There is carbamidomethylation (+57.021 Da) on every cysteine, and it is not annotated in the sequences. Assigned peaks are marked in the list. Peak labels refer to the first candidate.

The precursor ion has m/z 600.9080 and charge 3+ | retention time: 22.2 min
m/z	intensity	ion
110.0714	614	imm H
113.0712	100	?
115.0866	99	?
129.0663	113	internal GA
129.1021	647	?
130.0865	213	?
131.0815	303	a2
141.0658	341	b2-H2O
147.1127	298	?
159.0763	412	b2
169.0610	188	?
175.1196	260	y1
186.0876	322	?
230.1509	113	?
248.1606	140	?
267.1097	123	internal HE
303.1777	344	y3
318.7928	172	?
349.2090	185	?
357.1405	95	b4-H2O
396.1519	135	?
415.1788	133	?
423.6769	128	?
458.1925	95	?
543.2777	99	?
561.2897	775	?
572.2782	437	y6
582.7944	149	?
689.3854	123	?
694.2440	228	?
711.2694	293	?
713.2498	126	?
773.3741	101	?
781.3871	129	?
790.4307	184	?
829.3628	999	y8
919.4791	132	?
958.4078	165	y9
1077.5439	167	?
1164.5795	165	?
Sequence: TGTDDDTHEPCPGDGAR
Reliability: 0.90
Elemental formula: C69H105N23O32S | Intensity explained: 43% | Bonds covered: 6 of 16 | Protein: mRNA cap guanine-N(7) methyltransferase (RNMT, G1SPB2) | Protein positions: 107-123 | Species: Oryctolagus cuniculus | Order not shown by the fragments: T1-G2, T3-H8, P10-C11, P12-D14, G15-A16

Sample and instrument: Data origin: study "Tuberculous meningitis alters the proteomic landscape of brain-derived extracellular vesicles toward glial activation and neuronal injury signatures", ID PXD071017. Sample organism: Oryctolagus cuniculus. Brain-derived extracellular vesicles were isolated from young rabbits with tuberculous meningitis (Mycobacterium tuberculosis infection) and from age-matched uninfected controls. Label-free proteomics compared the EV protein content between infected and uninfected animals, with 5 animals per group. Recorded for this sample: material: brain-derived extracellular vesicles. enzyme=trypsin. Instrument = Orbitrap Exploris 240.